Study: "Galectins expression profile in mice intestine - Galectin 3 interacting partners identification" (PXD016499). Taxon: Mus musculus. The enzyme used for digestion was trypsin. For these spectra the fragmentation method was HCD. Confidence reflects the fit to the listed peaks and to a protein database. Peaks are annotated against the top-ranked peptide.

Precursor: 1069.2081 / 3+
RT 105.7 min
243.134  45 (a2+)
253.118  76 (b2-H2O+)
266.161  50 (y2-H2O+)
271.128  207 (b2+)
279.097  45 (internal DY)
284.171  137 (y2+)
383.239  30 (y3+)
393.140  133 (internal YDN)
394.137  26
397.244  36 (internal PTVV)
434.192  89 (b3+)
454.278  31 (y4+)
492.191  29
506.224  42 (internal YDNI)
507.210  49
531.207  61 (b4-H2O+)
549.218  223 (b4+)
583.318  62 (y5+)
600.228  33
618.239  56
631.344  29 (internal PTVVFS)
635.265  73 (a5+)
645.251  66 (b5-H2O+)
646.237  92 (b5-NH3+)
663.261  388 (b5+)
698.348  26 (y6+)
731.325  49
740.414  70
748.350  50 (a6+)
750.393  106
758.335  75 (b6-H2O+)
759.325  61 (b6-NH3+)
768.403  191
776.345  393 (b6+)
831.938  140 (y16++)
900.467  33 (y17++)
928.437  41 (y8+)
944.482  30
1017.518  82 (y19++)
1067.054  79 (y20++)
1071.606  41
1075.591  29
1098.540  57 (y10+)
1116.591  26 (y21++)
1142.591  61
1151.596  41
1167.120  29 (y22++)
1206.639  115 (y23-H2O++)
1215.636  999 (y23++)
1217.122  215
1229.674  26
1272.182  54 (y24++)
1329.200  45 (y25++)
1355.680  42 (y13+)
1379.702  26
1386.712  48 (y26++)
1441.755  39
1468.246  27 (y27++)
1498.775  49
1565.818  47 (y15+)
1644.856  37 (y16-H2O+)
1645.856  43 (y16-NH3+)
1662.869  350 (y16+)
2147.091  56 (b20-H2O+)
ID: (ac)-LDYDNIPTVVFSHPPIGTVGLTEDEAVHK
Estimated confidence: 0.65
Alternatives: none